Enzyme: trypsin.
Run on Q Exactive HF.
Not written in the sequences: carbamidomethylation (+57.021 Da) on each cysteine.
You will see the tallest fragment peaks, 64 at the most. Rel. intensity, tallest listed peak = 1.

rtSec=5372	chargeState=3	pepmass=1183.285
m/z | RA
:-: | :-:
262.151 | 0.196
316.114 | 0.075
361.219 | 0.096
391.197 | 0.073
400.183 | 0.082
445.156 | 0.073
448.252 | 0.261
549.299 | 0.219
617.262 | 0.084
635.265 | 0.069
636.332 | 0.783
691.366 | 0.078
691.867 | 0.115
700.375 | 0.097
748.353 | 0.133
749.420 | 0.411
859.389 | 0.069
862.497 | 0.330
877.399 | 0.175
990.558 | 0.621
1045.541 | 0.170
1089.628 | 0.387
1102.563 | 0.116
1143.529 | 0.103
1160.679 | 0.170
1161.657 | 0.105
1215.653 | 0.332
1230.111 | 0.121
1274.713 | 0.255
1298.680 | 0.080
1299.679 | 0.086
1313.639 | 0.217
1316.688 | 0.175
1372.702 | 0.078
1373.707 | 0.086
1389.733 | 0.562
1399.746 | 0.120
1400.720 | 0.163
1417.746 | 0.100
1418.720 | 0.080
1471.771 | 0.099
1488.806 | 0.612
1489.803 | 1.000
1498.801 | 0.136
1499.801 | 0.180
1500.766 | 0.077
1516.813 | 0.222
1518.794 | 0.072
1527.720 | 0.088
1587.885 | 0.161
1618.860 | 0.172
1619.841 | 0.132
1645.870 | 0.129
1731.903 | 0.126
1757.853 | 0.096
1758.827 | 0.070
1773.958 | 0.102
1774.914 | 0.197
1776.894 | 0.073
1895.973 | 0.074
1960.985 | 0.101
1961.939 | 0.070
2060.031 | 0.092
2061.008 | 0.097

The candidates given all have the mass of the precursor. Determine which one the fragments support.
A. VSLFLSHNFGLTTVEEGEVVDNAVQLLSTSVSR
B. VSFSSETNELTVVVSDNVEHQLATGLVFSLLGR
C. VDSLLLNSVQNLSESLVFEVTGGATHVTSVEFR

Selected: A, VSLFLSHNFGLTTVEEGEVVDNAVQLLSTSVSR.

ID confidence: 99%
Labelled peaks: 636.332 y6 | 990.558 y9 | 1488.806 y14 | 1389.733 y13 | 749.420 y7 | 1089.628 y10 | 1215.653 b11 | 862.497 y8 | 448.252 y4 | 1274.713 y12 | 1516.813 b14 | 549.299 y5 | 1774.914 b16 | 262.151 y2 | 1499.801 b14-NH3 | 1316.688 b12 | 1160.679 y11 | 1045.541 b9 | 1400.720 b13-NH3 | 1587.885 y15 | 1498.801 b14-H2O | 1645.870 b15 | 1230.111 b23^2 | 1399.746 b13-H2O | 1102.563 b10 | 1773.958 y17 | 1960.985 b18 | 1417.746 b13 | 1471.771 y14-NH3 | 700.375 b13-H2O^2 | 1757.853 b16-NH3 | 361.219 y3 | 2060.031 b19 | 1373.707 y26-H2O^2 | 1299.679 b12-NH3 | 400.183 int. VDNA | 1298.680 b12-H2O | 1372.702 y13-NH3 | 316.114 int. EEG | 445.156 int. EEGE
Probable co-eluting peptide: SDPATYLEPSALQDLYLGWVK (2+), giving 635.265 b6 | 748.353 b7 | 877.399 b8 | 1489.803 y13